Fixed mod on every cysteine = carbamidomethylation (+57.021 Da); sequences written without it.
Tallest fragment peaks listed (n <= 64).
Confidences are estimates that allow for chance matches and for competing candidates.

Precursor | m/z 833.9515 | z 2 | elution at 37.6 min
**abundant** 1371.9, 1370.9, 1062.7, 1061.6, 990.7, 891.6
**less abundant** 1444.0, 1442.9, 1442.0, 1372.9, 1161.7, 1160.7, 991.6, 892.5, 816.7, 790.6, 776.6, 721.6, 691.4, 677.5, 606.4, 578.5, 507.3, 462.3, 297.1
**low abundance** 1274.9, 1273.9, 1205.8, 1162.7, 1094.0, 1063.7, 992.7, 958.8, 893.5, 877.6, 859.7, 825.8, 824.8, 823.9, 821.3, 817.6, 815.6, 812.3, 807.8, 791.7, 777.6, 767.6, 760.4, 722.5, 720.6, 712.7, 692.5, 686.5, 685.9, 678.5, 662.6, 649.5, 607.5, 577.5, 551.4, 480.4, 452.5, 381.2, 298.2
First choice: PQAPIVAVTVNDSISR (confidence 0.99)
Modifications: none
Formula: C72H123N21O24
Calculated mass: 1665.9050 Da
Precursor error: -9.9 ppm
Matched intensity: 80%
Backbone bonds with an ion: 11 of 15
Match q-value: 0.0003
Neutral mass: 1665.888 Da
Residues whose order the peaks leave open: P1-Q2, S13-R16
Fragment assignments: b3 at 297.1, y4 at 462.3, b5 at 507.3, y5 at 577.5, a6 at 578.5, b6 at 606.4, b6+i at 607.5, a7 at 649.5, b7 at 677.5, b7+i at 678.5, y13^2 at 685.9, y6 at 691.4, y6+i at 692.5, y14^2 at 721.6, b8 at 776.6, b8+i at 777.6, y7 at 790.6, y7+i at 791.7, b9-18 at 859.7, b9 at 877.6, y8 at 891.6, y8+i at 892.5, b10-18 at 958.8, y9 at 990.7, y9+i at 991.6, y10 at 1061.6, y10+i at 1062.7, y11 at 1160.7, y11+i at 1161.7, b12 at 1205.8, y12 at 1273.9, y12+i at 1274.9, y13 at 1370.9, y13+i at 1371.9, y14 at 1442.0, y14+i at 1442.9

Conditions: The sample originates from Bacillus subtilis subsp. subtilis str. 168. Conditions of this sample: strain: 168 trp+; material: cells (intracellular proteins); extract: Arg-C digest; method: LTQ Orbitrap Elite, CID. For these spectra the fragmentation method was CID. Fragments were measured at unit resolution, so match them within 0.5 m/z.